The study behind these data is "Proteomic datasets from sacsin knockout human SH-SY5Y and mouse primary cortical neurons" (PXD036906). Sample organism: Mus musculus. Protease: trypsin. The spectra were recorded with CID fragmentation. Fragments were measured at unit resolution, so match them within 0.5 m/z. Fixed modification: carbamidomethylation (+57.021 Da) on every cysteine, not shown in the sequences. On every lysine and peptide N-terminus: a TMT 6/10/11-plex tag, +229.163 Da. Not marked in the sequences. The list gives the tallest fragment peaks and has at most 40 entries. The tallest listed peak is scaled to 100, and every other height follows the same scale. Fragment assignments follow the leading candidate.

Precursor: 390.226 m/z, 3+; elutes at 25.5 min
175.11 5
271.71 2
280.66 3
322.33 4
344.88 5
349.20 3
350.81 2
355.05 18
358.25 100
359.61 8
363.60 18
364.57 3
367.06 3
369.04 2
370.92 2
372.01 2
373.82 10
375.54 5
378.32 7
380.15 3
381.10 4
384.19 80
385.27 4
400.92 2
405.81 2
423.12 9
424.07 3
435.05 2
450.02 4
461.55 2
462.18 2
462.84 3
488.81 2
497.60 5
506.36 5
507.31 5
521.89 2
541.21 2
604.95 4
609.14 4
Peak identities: 349.20: y3 +SSR; 358.25: a1; 384.19: precursor-H2O 3+
Candidate: RFSVTSSR
ID confidence: 0.85
Elemental formula: C47[13C]4H86N15[15N]O15; Calculated monoisotopic mass: 1167.6563 Da; Matched intensity: 53%; Backbone bonds with an ion: 1 of 7; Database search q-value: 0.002; Order not fixed by the main ion series: R1-T5, S6-R8